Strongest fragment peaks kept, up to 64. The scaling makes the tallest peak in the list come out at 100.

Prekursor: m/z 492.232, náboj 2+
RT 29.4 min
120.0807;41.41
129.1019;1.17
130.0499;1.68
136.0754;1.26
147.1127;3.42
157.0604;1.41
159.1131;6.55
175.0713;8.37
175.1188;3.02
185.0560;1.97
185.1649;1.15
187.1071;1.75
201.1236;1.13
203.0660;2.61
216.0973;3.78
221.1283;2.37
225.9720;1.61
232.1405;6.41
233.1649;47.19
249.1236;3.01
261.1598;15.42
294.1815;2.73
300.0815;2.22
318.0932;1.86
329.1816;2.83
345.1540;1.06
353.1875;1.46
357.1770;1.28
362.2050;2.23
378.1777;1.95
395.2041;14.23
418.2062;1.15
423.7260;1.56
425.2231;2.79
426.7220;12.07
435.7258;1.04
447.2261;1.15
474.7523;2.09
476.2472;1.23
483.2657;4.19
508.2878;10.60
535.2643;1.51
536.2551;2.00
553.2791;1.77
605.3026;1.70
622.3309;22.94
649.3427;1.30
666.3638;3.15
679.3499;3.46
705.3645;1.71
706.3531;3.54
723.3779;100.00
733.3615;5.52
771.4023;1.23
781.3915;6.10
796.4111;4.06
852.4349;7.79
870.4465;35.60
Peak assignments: 120.0807 (imm(F)), 129.1019 (y1-H2O), 147.1127 (y1), 175.0713 (a2), 185.0560 (b2-H2O), 203.0660 (b2), 294.1815 (y2), 300.0815 (b3-H2O), 318.0932 (b3), 425.2231 (y3), 536.2551 (y4-NH3), 553.2791 (y4), 649.3427 (y5-NH3), 666.3638 (y5), 781.3915 (y6)
Match: DSDLQMFK (90%)
Formula: C42H66N10O15S; Calculated monoisotopic mass: 982.4430 Da; Intensity explained: 19%; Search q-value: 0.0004; Observed mass: 982.449 Da; Order taken from the database: D1-S2
Likely co-fragmented peptide: IFTNLYGR, 2+, precursor 492.27. Ions: 175.1188 (y1), 232.1405 (y2), 261.1598 (b2), 362.2050 (b3), 395.2041 (y3), 476.2472 (b4), 508.2878 (y4), 622.3309 (y5), 723.3779 (y6), 870.4465 (y7)

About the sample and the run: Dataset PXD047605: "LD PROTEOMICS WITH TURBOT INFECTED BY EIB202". The origin of the sample is Scophthalmus maximus. The sample: material: liver lipid droplets; time: 48 hours post-injection; treatment: PBS injection (control). The protease here was trypsin. The fragmentation method was HCD, and the measurements were made on Q Exactive HF.